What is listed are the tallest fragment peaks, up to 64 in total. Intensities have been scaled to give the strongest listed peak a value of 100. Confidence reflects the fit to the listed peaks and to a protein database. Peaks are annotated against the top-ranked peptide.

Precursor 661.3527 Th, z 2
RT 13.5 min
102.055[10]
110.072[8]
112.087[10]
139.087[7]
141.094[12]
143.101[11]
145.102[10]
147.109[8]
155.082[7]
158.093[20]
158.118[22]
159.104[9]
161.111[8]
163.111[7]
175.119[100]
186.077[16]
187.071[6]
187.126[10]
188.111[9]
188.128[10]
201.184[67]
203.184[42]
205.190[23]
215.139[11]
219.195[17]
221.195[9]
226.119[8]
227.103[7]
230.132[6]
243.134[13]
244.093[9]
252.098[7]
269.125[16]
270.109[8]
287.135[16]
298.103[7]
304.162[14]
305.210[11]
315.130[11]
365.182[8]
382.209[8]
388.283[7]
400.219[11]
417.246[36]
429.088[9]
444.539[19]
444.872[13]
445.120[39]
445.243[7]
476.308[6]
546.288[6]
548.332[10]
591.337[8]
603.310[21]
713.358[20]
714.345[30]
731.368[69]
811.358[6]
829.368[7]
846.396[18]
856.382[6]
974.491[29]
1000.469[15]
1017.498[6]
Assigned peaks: y1 at 175.119, y2 at 304.162, y3 at 417.246, y4 at 546.288, y5 at 603.310, y1-NH3 at 158.093, y2-NH3 at 287.135, y3-NH3 at 400.219, imm(E) at 102.055, imm(R-NH3) at 112.087, intact tag at 305.210
Top candidate: (itraq8)-EERGELER [confident]
Modified residues: an iTRAQ 8-plex tag on the N-terminus | Chemical formula: C47[13C]7H92N17[15N]O20 | Mass error: -2.4 ppm | Matched intensity: 25% | Bonds covered: 5 of 7 | Stretches of unproven order: E1-R3

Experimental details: Sample origin: Rattus rattus. Proteolysis: trypsin. These are HCD spectra acquired on LTQ Orbitrap Velos.